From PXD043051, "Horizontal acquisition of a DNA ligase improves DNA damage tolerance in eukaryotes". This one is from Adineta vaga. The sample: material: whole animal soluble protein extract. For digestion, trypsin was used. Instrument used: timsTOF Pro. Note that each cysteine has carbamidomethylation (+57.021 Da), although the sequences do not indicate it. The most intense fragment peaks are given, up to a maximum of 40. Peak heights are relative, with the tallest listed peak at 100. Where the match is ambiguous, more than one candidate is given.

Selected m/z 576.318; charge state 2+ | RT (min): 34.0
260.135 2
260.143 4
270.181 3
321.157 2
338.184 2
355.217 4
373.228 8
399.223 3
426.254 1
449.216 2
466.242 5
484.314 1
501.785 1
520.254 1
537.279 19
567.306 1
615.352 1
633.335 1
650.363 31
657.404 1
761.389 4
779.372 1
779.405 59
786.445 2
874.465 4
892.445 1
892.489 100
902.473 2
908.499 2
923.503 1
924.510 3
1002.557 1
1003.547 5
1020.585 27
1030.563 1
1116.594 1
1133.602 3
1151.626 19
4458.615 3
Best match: MKLELAQYR
Posterior probability: 0.99
Modifications: none
Elemental formula: C51H86N14O14S
Matched intensity: 87%
Bond coverage: 7 of 8
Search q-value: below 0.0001
Precursor neutral mass: 1150.621 Da
Stretches of unproven order: Y8-R9
Marked peaks: b2+ (260.143); y2-NH3+ (321.157); y2+ (338.184); b3-H2O+ (355.217); b3+ (373.228); y3-NH3+ (449.216); y3+ (466.242); internal KLEL (484.314); y4-NH3+ (520.254); y4+ (537.279); p-H2O++ (567.306); b5+ (615.352); y5-NH3+ (633.335); y5+ (650.363); y6-H2O+ (761.389); y6+ (779.405); y7+ (892.489); y8+ (1020.585); p+ (1151.626)